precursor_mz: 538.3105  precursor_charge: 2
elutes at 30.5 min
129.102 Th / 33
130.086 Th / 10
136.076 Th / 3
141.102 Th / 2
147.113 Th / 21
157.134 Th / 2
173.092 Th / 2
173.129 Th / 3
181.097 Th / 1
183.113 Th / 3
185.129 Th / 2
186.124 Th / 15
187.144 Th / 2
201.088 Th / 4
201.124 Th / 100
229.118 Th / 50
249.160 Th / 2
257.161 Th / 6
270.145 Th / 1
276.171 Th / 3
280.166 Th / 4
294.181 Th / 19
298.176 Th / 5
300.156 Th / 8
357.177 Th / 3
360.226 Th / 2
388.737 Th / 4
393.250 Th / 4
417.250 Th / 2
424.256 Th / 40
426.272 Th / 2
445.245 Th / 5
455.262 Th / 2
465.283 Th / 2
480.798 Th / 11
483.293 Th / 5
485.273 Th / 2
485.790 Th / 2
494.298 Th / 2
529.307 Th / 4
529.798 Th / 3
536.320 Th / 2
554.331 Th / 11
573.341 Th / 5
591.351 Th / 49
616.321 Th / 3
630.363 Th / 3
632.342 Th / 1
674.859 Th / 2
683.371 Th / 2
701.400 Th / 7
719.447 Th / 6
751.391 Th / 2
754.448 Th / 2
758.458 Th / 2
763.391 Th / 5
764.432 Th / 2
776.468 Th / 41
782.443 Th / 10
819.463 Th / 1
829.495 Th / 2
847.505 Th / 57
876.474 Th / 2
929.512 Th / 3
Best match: DLAGKPTVFK
Posterior probability: 99%
Elemental formula: C50H82N12O14
Theoretical neutral mass: 1074.6073 Da
Cleavages seen: 9 of 9
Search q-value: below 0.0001
Protein: Trigger factor (tig, A0AA86APX4)
Location: 230-239
Observed mass: 1074.606 Da
Peak assignments: {"129.102": "y1-H2O", "130.086": "y1-NH3", "147.113": "y1", "157.134": "int(LA-CO)", "185.129": "int(LA)", "186.124": "int(GK)", "201.124": "a2", "229.118": "b2", "257.161": "int(AGK)", "276.171": "y2-H2O", "280.166": "int(PTV-H2O)", "294.181": "y2", "298.176": "int(PTV)", "300.156": "b3", "357.177": "b4", "360.226": "y6++", "388.737": "y7++", "393.250": "y3", "424.256": "y8++", "426.272": "int(KPTV)", "445.245": "int(PTVF)", "480.798": "y9++", "485.273": "b5", "494.298": "y4", "529.307": "parent-H2O++", "529.798": "parent-NH3++", "573.341": "y5-H2O", "591.351": "y5", "683.371": "b7", "719.447": "y6", "754.448": "a8", "758.458": "y7-H2O", "764.432": "b8-H2O", "776.468": "y7", "782.443": "b8", "829.495": "y8-H2O", "847.505": "y8", "929.512": "b9"}

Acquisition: Organisms in this study: Sulfurospirillum multivorans and Sulfurospirillum cavolei NBRC 109482. Experimental condition: material: cells; extract: crude extract, short SDS gel cleanup. Proteins were digested with trypsin. Mass spectrometer Orbitrap Fusion, fragmentation HCD.